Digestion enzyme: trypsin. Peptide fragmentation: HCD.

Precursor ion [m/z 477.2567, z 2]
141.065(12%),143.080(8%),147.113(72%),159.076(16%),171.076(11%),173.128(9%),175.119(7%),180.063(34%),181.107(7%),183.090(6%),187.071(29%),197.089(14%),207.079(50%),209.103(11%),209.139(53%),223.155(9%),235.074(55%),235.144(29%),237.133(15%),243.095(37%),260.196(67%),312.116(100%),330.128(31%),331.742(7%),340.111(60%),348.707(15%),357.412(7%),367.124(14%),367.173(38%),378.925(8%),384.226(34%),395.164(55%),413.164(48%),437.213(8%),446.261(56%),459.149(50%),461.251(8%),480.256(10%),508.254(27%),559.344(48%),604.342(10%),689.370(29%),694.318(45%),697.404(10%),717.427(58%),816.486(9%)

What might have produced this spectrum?
  GEAHIGELK (prob. 0.99)

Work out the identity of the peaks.
147.113: y(1) | 159.076: a(2) | 187.071: b(2) | 260.196: y(2) | 348.707: y(6)++ | 367.173: a(4) | 384.226: y(7)++ | 395.164: b(4) | 437.213: internal HIGE | 446.261: y(4) | 480.256: a(5) | 508.254: b(5) | 559.344: y(5) | 694.318: b(7)